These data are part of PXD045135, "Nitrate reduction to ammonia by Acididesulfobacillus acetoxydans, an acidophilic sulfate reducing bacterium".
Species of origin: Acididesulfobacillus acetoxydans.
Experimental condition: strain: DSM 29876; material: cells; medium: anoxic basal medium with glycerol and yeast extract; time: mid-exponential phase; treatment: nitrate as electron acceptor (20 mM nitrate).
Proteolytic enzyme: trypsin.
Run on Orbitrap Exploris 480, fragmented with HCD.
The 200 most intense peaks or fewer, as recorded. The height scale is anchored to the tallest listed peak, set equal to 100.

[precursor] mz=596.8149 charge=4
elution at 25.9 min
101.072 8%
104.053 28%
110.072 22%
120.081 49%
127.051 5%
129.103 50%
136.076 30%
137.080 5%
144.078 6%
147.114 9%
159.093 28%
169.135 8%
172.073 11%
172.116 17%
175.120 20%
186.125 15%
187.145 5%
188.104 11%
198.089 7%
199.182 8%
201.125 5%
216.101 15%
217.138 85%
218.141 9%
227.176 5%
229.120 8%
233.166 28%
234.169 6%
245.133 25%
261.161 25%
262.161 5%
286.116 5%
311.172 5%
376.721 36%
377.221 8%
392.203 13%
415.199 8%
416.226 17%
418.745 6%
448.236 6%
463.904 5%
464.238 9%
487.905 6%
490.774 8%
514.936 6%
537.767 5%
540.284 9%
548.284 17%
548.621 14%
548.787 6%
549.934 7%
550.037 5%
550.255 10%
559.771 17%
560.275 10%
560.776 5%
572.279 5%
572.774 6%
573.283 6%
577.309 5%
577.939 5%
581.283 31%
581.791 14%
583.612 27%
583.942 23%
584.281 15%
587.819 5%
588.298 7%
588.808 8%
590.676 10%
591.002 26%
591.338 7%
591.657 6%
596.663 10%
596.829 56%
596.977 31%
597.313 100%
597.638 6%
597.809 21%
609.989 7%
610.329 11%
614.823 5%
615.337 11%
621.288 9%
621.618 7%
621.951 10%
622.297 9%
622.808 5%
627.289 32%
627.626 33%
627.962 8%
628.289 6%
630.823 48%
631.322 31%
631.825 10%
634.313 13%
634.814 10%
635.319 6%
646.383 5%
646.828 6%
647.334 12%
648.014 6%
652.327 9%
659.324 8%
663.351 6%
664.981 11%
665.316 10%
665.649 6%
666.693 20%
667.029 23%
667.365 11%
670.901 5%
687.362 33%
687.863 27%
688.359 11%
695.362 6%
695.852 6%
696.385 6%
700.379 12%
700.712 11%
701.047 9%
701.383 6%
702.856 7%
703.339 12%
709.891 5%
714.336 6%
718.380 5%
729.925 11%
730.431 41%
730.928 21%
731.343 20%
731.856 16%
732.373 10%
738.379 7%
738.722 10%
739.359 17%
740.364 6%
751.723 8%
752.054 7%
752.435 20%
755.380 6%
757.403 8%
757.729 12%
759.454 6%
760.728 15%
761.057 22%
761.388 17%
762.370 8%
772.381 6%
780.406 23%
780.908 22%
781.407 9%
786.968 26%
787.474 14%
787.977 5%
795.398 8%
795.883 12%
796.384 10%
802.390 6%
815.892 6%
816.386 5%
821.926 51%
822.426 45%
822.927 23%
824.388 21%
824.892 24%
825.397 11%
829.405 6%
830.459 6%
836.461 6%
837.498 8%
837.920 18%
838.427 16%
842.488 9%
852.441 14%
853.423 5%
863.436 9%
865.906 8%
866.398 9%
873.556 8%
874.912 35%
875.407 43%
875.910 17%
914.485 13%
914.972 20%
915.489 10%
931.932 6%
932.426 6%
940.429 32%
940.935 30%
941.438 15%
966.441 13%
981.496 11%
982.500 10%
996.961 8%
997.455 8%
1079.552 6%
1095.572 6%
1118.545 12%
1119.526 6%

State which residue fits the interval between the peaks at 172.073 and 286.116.
Difference 114.043, in line with asparagine (N) (residue mass 114.043).

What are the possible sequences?
  NGNTGIGKPEGLKHELSGFWSR (0.99)

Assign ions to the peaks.
imm H at 110.072 | imm F at 120.081 | a2 at 144.078 | imm W at 159.093 | b2 at 172.073 | y1 at 175.120 | b3 at 286.116 | y10³⁺ at 416.226 | y3 at 448.236 | y14³⁺ at 548.284 | y14³⁺ M+1 at 548.621 | y9²⁺ at 559.771 | y9²⁺ M+1 at 560.275 | y9²⁺ M+2 at 560.776 | y16³⁺ at 609.989 | y10-H2O²⁺ at 614.823 | y5-H2O at 634.313 | y5-H2O M+1 at 635.319 | y5 at 652.327 | y18³⁺ at 666.693 | y18³⁺ M+1 at 667.029 | y18³⁺ M+2 at 667.365 | y19³⁺ at 700.379 | y19³⁺ M+1 at 700.712 | y19³⁺ M+2 at 701.047 | y19³⁺ M+3 at 701.383 | y20³⁺ at 738.379 | y6 at 739.359 | y6 M+1 at 740.364 | y21³⁺ at 757.403 | y14²⁺ at 821.926 | y14²⁺ M+1 at 822.426 | y14²⁺ M+2 at 822.927 | y7 at 852.441 | y16²⁺ at 914.485 | y8 at 981.496 | y8 M+1 at 982.500 | y9 at 1118.545

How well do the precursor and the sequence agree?
The calculated m/z is 596.8081, so the error is +11.4 ppm.

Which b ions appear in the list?
b2 and b3.

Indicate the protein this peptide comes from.
Endoribonuclease YoeB (DEACI_1623, A0A8S0X4P7), residues 37 to 58.

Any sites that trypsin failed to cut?
The peptide has 1, after K13.